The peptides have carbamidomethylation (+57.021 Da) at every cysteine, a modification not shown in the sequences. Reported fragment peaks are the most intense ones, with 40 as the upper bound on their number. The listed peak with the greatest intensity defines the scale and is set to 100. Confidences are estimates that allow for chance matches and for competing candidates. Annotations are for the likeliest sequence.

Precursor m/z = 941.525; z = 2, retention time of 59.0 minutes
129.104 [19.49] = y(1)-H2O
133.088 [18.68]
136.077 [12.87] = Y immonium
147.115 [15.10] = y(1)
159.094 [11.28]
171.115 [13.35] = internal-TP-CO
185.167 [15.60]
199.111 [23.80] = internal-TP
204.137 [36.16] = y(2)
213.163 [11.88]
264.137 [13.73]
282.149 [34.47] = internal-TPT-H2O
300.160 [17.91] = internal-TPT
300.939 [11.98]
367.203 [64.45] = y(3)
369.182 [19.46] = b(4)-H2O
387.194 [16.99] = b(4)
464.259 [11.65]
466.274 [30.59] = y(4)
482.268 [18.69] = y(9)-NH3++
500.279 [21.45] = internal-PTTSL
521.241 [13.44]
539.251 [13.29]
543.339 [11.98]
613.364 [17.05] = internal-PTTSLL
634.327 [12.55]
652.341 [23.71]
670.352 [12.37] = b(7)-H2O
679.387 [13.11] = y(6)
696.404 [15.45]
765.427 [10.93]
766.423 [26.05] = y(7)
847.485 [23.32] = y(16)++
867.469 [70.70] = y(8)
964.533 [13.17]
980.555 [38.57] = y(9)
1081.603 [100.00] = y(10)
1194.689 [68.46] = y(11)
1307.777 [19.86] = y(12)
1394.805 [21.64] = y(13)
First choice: STPTTSLLTITSNVVYGK (0.99)
Mods: none; Matched intensity: 78%; Neutral mass: 1881.035 Da; Residues whose order the peaks leave open: S1-T2, P3-T4, N13-V14

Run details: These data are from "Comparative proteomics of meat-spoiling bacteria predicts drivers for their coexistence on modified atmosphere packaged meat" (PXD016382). Experimental condition: material: bacterial cells; medium: meat simulation medium; time: exponential growth phase. The proteins were cleaved with trypsin. Fragment spectra were generated by HCD and measured on Q Exactive HF-X.